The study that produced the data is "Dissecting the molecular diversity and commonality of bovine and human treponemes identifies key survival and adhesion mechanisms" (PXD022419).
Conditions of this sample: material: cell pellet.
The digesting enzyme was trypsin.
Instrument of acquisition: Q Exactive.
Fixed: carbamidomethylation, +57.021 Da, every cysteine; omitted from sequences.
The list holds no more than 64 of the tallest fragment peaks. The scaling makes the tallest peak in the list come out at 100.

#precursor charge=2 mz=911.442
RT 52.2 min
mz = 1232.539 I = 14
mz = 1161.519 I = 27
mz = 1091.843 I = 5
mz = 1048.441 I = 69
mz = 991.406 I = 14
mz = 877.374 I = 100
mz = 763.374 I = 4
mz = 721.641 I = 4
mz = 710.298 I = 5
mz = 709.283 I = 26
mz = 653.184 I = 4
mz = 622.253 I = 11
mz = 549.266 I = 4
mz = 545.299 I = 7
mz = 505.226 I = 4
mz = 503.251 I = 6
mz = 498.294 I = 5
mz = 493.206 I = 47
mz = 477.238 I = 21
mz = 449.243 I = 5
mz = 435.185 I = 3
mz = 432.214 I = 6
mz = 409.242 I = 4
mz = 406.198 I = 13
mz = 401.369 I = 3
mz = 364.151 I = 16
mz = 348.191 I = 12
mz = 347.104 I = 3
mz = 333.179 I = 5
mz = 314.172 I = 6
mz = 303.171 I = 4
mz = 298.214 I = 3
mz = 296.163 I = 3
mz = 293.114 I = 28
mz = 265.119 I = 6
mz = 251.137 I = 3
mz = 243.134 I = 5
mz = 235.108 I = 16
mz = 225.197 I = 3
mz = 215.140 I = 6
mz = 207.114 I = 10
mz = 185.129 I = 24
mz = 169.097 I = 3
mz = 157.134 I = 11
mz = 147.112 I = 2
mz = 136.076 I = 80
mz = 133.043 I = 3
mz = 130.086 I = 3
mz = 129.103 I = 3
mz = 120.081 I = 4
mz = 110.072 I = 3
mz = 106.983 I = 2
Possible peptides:
#1 LAYELALGNPASECGEK [0.99]
Modifications: only the fixed ones | Elemental formula: C78H124N20O28S | Calculated mass: 1820.8615 Da | Explained intensity: 88% | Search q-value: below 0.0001 | Source protein: D-galactose/methyl-galactoside binding periplasmic protein MglB (mglB, A0A0B7GP39) | Precursor neutral mass: 1820.869 Da
Ion assignments: 877.374 y8, 136.076 imm(Y), 1048.441 y10, 493.206 y4, 293.114 int(YE), 1161.519 y11, 709.283 y6, 185.129 b2, 477.238 b4, 364.151 int(AYE), 235.108 int(AY), 1232.539 y12, 991.406 y9, 406.198 int(YEL), 348.191 b3, 157.134 a2, 622.253 y5, 207.114 int(AY-CO), 314.172 int(ELA), 215.140 int(EL-CO), 265.119 int(YE-CO), 333.179 y3, 449.243 a4, 243.134 int(EL), 296.163 int(ELA-H2O), 298.214 int(LAL), 347.104 int(ECG), 130.086 y1-NH3, 129.103 y1-H2O, 133.043 imm(C(cam)), 169.097 int(PA), 147.112 y1